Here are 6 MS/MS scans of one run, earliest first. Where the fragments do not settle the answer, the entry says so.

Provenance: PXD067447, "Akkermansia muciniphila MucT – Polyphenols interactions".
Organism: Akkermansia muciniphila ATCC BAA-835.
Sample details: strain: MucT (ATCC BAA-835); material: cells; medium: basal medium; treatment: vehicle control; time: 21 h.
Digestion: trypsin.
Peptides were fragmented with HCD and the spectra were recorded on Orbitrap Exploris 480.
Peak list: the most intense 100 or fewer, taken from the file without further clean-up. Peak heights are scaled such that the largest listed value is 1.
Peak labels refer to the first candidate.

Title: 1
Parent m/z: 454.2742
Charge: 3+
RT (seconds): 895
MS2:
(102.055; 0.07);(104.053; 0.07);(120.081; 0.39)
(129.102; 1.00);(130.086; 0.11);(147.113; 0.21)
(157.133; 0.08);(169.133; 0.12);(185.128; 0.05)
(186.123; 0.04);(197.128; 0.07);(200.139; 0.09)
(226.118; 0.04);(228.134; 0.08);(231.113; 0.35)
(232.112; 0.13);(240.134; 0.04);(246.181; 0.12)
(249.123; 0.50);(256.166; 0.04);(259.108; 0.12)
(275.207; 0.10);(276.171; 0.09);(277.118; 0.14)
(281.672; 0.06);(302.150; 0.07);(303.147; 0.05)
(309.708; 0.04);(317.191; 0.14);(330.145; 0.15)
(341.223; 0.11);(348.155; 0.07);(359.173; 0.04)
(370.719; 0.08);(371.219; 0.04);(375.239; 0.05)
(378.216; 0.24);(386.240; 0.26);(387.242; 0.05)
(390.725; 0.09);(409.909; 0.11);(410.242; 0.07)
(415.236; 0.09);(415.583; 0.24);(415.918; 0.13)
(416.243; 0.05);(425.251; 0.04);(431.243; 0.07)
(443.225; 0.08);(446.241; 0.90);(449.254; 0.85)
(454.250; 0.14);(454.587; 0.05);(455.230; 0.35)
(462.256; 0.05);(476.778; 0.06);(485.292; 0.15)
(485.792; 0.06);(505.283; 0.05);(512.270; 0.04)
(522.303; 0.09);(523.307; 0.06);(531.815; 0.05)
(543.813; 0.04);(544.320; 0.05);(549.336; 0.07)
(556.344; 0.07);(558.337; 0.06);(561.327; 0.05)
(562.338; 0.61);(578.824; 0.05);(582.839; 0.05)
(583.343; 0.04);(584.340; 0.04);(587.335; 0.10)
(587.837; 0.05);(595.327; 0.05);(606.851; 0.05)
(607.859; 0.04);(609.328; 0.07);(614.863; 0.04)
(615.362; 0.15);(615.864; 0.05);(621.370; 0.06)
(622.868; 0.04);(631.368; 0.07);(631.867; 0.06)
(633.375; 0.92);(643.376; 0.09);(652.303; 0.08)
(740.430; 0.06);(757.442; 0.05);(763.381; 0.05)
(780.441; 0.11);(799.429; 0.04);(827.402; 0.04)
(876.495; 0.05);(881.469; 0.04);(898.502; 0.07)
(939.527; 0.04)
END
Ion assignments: y1+ +K (147.113), y4+ +PAA (386.240), y6+ +AV (556.344), y7+ +S (643.376), y8+ +P (740.430), y8++ (370.719), y11+ +GAA (939.527), y13++ +PK (582.839), y14++ +P (631.368), b2+ +VP (197.128), b7+ (621.370), b10+ +PSA (876.495), y1-H2O+ (129.102), y1-NH3+ (130.086), y2-H2O+ (200.139), b3-H2O+ (276.171), a2+ (169.133), y8++ iso1 (371.219), y4+ iso1 (387.242), y13++ iso1 (583.343), y14++ iso1 (631.867)
Likeliest peptide: VPPKGAAPSAVPAAK
How sure: 90%

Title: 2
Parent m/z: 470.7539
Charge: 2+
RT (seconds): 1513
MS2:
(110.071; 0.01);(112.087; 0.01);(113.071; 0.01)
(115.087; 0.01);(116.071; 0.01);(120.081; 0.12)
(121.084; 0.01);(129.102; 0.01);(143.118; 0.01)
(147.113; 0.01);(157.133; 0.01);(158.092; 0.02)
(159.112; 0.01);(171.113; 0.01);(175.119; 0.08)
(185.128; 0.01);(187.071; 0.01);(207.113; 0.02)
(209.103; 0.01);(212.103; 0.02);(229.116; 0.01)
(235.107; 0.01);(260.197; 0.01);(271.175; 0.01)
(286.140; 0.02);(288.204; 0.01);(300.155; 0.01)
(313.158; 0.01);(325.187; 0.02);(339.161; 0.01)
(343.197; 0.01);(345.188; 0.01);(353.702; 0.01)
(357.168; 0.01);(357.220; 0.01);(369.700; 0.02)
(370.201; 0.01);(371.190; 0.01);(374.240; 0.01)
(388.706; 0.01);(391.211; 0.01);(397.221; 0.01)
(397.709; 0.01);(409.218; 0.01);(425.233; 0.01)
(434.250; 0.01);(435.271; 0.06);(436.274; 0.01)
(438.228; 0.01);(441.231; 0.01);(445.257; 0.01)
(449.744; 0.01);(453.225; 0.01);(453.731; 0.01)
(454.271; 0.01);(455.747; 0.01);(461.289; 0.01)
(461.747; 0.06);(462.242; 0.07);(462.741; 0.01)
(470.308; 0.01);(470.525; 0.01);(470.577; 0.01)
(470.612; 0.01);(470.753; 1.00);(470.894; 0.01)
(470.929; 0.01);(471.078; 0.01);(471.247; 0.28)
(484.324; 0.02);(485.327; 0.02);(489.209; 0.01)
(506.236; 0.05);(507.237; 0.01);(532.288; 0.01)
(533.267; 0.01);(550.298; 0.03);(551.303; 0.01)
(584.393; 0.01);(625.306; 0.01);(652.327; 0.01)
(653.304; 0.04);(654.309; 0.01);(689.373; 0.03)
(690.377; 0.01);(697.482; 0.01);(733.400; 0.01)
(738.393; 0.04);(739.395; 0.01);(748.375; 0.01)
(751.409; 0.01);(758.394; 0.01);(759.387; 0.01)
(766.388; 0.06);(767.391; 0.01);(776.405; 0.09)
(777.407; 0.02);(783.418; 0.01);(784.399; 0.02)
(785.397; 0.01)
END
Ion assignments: y1+ +R (175.119), y2+ +L (288.204), y3+ +F (435.271), y4+ +D (550.298), y5++ +R (353.702), y6++ +S (397.221), b2+ +FS (235.107), b3+ +R (391.211), b4+ +D (506.236), b5+ +F (653.304), b6+ +L (766.388), y1-NH3+ (158.092), y2-NH3+ (271.175), y4-H2O+ (532.288), y4-NH3+ (533.267), y5-NH3+ (689.373), y5-NH3++ (345.188), y6-NH3+ (776.405), y6-NH3++ (388.706), b4-NH3+ (489.209), b6-H2O+ (748.375), a2+ (207.113), a5+ (625.306), a6+ (738.393), precursor-H2O++ (461.747), precursor-NH3++ (462.242), precursor++ (470.753), Imm-R-NH3 (112.087), Imm-F (120.081), Imm-F iso1 (121.084), y3+ iso1 (436.274), precursor-NH3++ iso1 (462.741), b4+ iso1 (507.237), y4+ iso1 (551.303), b5+ iso1 (654.309), y5-NH3+ iso1 (690.377), a6+ iso1 (739.395), b6+ iso1 (767.391), y6-NH3+ iso1 (777.407)
Likeliest peptide: FSRDFLR
How sure: 99%

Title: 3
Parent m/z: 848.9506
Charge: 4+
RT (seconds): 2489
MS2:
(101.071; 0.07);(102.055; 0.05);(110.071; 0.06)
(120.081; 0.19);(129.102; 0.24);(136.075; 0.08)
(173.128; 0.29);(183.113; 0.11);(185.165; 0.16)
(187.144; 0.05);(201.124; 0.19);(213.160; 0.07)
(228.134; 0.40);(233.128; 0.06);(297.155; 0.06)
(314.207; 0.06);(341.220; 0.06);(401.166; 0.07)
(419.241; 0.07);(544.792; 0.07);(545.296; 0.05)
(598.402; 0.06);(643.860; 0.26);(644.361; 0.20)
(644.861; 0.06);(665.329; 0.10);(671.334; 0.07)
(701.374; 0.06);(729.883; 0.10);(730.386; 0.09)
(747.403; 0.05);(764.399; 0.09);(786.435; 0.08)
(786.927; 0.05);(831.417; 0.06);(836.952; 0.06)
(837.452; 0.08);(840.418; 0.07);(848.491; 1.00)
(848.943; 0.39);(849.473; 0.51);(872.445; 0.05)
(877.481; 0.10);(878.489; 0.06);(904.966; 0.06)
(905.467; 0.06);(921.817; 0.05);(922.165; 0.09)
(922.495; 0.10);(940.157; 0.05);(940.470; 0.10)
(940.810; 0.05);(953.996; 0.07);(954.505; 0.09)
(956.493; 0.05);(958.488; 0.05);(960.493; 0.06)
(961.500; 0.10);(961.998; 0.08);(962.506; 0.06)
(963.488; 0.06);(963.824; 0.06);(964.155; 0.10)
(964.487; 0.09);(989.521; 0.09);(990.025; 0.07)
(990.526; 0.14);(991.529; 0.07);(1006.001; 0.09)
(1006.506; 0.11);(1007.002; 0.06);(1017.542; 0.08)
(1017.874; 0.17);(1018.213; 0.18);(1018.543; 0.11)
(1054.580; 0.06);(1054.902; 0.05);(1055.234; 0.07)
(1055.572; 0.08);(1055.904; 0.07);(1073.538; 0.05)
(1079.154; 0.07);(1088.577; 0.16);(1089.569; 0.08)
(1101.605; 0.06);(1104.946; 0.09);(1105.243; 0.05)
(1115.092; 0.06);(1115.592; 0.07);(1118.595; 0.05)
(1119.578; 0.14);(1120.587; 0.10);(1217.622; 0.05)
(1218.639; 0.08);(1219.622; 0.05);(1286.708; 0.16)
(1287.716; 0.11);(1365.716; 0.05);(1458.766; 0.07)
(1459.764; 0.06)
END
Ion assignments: y5+ (665.329), y6+ +V (764.399), y7+ +L (877.481), y11+ (1286.708), y11++ (643.860), y12++ +D (701.374), y13+ +G (1458.766), y13++ (729.883), y14++ +I (786.435), y15++ +T (836.952), y17++ +SF (953.996), y18++ +A (989.521), b3+ +GAV (228.134), b4+ +I (341.220), y1-H2O+ (129.102), y9-NH3+ (1101.605), b19-NH3++ (958.488), a2+ (101.071), PAQ internal (297.155), IGDD internal (401.166), Imm-E (102.055), Imm-F (120.081), y11++ iso1 (644.361), y11++ iso2 (644.861), y13++ iso1 (730.386), y15++ iso1 (837.452), y7+ iso1 (878.489), y17++ iso1 (954.505), y18++ iso1 (990.025), y18++ iso2 (990.526), y11+ iso1 (1287.716), y13+ iso1 (1459.764)
Likeliest peptide: GAVIGDDPVFSKNIASFTIGDPAQLLVNM(ox)KEK picked at isotope +2
How sure: 75%
Could also be: GAVIGDDPVFSKN(deam)IASFTIGDPAQLLVNM(ox)KEK picked at isotope +1 (15%)

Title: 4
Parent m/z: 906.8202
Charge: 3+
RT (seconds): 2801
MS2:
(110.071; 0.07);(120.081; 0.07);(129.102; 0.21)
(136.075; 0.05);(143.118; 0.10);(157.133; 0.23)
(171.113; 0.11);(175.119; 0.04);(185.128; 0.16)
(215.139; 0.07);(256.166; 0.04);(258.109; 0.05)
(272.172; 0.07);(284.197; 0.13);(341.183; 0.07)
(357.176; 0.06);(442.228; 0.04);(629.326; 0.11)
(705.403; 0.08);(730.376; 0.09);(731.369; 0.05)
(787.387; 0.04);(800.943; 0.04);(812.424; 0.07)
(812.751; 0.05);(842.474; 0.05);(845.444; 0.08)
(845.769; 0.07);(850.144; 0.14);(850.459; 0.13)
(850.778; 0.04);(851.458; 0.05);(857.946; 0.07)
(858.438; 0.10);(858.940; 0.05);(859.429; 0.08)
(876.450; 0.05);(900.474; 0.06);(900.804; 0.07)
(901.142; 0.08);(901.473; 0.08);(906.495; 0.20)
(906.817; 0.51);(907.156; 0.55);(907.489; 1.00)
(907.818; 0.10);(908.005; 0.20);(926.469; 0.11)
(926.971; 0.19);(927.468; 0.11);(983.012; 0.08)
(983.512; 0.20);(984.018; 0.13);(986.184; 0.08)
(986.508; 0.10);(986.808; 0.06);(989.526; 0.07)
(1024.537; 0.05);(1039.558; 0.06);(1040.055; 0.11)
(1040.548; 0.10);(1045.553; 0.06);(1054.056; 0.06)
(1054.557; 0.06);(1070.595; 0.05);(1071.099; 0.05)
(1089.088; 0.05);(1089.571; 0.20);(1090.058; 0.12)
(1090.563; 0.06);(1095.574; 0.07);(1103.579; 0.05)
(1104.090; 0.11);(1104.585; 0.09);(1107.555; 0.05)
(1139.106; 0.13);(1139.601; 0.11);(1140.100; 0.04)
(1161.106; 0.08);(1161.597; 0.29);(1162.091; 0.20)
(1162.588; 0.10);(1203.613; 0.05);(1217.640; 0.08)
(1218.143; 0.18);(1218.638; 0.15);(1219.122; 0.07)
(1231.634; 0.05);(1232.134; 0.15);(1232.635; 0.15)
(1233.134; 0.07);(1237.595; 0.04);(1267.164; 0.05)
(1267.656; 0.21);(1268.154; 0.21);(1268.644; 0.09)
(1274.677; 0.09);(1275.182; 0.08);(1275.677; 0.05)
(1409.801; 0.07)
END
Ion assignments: none
Likeliest peptide: none found

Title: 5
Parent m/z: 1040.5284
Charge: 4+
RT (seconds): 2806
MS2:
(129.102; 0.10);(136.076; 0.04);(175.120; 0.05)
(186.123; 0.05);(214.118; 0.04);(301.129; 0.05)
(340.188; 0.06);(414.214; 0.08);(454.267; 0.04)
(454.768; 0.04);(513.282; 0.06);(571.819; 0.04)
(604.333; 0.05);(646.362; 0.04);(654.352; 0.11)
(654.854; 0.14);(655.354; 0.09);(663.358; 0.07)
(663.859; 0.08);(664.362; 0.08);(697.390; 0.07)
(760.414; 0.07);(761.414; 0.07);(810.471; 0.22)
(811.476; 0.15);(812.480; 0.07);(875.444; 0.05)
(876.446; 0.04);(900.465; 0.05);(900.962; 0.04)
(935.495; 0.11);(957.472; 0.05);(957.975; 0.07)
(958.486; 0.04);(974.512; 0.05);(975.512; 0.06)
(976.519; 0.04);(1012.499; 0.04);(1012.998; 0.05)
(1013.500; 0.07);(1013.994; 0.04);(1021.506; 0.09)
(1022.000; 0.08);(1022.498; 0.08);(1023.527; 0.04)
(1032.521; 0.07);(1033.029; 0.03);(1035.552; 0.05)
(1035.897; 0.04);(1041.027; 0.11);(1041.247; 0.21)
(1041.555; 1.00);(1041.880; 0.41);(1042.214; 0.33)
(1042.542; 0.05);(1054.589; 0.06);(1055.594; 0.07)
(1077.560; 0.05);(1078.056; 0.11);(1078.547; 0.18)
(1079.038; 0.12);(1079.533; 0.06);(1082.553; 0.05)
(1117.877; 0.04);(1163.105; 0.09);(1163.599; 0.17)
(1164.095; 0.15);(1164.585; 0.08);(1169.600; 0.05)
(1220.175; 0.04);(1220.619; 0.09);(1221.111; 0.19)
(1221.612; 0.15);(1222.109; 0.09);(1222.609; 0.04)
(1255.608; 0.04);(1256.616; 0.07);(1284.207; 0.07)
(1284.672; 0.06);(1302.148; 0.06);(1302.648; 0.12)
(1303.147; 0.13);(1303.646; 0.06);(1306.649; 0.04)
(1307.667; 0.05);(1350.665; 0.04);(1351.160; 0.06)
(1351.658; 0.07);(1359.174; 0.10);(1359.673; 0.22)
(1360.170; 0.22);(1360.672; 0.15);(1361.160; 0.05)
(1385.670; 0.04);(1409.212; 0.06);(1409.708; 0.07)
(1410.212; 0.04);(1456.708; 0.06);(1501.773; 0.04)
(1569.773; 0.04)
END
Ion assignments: y1+ +R (175.120), y6+ (646.362), y7+ +N (760.414), y8+ +D (875.444), y9+ +V (974.512), y19++ (1021.506), y20++ +L (1078.056), y22++ +GL (1163.105), y23++ +D (1220.619), y24++ +Y (1302.148), b7+ (697.390), b8+ +L (810.471), b9++ +P (454.267), b10+ +F (1054.589), b26++ (1359.174), y9-NH3+ (957.472), y19-H2O++ (1012.499), y19-NH3++ (1012.998), b7-H2O++ (340.188), b13-H2O++ (663.358), b13-NH3++ (663.859), b26-NH3++ (1350.665), Imm-Y (136.076), b9++ iso1 (454.768), b13-NH3++ iso1 (664.362), y7+ iso1 (761.414), b8+ iso1 (811.476), b8+ iso2 (812.480), y8+ iso1 (876.446), y9+ iso1 (975.512), y9+ iso2 (976.519), y19-NH3++ iso1 (1013.500), y19-NH3++ iso2 (1013.994), y19++ iso1 (1022.000), y19++ iso2 (1022.498), b10+ iso1 (1055.594), y22++ iso1 (1163.599), y22++ iso2 (1164.095), y23++ iso1 (1221.111), y23++ iso2 (1221.612), y23++ iso3 (1222.109), y24++ iso1 (1302.648), y24++ iso2 (1303.147), y24++ iso3 (1303.646), b26-NH3++ iso1 (1351.160), b26-NH3++ iso2 (1351.658), b26++ iso1 (1359.673), b26++ iso2 (1360.170), b26++ iso3 (1360.672)
Likeliest peptide: LGTAKPELPFSTTVNYDGLLQ(deam)DVQAGHTMVVDNGGILMR
How sure: 55%
Could also be: LGTAKPELPFSTTVNYDGLLQDVQ(deam)AGHTMVVDNGGILMR (20%)

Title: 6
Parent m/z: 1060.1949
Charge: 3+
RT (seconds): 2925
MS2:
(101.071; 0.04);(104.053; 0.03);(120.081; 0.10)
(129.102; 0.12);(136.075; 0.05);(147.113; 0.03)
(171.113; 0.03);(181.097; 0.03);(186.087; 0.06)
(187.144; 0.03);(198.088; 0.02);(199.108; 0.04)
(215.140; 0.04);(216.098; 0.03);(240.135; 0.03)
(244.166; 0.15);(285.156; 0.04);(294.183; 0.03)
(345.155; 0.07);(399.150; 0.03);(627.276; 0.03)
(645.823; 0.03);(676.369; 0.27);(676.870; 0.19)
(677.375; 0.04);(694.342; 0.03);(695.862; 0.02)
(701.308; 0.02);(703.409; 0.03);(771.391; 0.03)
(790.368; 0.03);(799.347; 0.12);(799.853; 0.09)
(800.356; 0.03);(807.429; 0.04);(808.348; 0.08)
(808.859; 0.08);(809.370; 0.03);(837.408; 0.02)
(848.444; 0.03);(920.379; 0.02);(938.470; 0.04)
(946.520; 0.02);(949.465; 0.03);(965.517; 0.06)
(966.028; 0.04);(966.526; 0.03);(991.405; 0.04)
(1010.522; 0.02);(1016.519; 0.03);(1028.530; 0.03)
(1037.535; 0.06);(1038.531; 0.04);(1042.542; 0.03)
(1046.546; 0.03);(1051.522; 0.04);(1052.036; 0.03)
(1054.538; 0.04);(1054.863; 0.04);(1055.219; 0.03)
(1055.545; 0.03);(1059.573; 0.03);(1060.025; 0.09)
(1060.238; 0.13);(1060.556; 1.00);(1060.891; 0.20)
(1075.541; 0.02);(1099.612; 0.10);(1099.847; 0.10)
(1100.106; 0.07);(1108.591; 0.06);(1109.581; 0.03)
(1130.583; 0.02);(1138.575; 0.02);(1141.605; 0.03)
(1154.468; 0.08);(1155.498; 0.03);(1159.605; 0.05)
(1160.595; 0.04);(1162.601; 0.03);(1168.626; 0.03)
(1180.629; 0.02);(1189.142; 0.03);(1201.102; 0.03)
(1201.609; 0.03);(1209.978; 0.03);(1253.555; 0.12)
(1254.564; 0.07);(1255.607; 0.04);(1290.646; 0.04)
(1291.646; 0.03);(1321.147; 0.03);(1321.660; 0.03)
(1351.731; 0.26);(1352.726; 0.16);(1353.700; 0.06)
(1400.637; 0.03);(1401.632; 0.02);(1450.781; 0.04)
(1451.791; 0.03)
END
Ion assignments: y1+ +K (147.113), y2+ +P (244.166), y13+ (1351.731), y13++ (676.369), y14+ +V (1450.781), b2+ +TL (215.140), b8+ (920.379), b9+ +A (991.405), b10+ +Y (1154.468), b11+ +V (1253.555), b11++ (627.276), b12+ +F (1400.637), b14++ +NT (808.348), y1-H2O+ (129.102), b14-H2O++ (799.347), a2+ (187.144), precursor-NH3+++ (1054.538), VA internal (171.113), NT-H2O internal (198.088), NT internal (216.098), VPP internal (294.183), Imm-M (104.053), Imm-F (120.081), Imm-Y (136.075), y13++ iso1 (676.870), y13++ iso2 (677.375), b14-H2O++ iso1 (799.853), b14-H2O++ iso2 (800.356), b11+ iso1 (1254.564), y13+ iso1 (1352.726), b12+ iso1 (1401.632), y14+ iso1 (1451.791)
Likeliest peptide: TLC(pam)CSHGFAYVFNTIVPPADVDVIMVAPK
How sure: 35%